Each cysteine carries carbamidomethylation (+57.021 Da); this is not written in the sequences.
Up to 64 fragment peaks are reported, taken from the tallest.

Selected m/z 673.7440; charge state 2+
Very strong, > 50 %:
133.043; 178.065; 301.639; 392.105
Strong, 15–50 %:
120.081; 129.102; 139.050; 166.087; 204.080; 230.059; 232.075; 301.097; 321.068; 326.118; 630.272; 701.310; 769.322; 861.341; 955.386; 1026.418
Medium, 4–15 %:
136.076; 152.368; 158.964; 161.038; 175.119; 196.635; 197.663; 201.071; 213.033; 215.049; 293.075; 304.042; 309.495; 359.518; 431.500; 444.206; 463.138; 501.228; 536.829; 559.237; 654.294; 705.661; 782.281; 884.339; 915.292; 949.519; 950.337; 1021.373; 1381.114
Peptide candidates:
1. CCAADDKEACF [near certain, 99%]
PTMs: only the fixed ones; Formula: C52H79N15O21S3; Theoretical neutral mass: 1345.4737 Da; Mass error: -0.2 ppm; Intensity explained: 48%; Protein match: Albumin (ALB, P02769); Species: Bos taurus; Measured neutral mass: 1345.473 Da; Termini: one end was not made by the enzyme; Order not fixed by the main ion series: K7-E8
Labelled peaks:
m/z 133.043: a1
m/z 392.105: b3
m/z 321.068: b2
m/z 955.386: y8
m/z 1026.418: y9
m/z 326.118: y2
m/z 120.081: imm F
m/z 166.087: y1
m/z 769.322: y6
m/z 204.080: int(CA-CO)
m/z 232.075: int(CA)
m/z 884.339: y7
m/z 1021.373: b9
m/z 293.075: a2
m/z 654.294: y5
m/z 950.337: b8
m/z 463.138: b4
m/z 444.206: int(DKEA)

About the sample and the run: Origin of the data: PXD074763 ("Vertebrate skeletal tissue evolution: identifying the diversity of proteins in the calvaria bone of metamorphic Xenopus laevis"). Species sampled: Xenopus laevis. Experimental condition: material: calvaria bone (frontoparietal); time: stage NF60 (metamorphic tadpole). Enzymatic digestion was performed using trypsin. Tandem mass spectra were obtained on Q Exactive HF-X. Peaks come from MaxQuant's processed lists, in which most multiply charged fragments are given as 1+.